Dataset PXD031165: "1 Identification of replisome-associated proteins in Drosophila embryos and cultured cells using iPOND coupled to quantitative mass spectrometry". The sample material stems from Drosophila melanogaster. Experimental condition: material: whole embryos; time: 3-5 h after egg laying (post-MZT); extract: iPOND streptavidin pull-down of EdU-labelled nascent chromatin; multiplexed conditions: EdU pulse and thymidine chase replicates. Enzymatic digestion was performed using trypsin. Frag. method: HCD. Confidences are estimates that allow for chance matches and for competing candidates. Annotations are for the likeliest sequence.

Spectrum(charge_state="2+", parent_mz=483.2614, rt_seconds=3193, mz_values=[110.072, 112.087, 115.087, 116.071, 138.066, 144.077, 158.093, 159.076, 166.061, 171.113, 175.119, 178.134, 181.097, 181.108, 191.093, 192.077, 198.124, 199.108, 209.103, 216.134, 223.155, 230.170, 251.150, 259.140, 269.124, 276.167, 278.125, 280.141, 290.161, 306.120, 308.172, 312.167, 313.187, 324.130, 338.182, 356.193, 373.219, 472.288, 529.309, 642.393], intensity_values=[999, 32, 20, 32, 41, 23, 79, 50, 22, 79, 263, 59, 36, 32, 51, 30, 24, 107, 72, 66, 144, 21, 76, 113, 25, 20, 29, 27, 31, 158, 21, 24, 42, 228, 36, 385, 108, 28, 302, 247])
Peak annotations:
  110.072 imm(H)
  112.087 imm(R-NH3)
  158.093 y1-NH3+
  159.076 a2+
  171.113 internal LG
  175.119 y1+
  181.097 internal PT-H2O
  181.108 internal AH-CO
  199.108 internal PT
  209.103 internal AH
  223.155 internal HL-CO
  251.150 internal HL
  259.140 y2-NH3+
  276.167 y2+
  306.120 b3-H2O+
  308.172 internal HLG
  313.187 y6-NH3++
  324.130 b3+
  356.193 y3-NH3+
  373.219 y3+
  472.288 y4+
  529.309 y5+
  642.393 y6+
Ranking:
  DAHLGVPTR	confident
Modified residues: none; Formula: C41H68N14O13; Calculated monoisotopic mass: 964.5090 Da; Intensity explained: 87%; Backbone bonds with an ion: 6 of 8; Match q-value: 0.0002; Protein: Nucleosomal histone kinase 1 (ball, Q7KRY6); Observed mass: 964.508 Da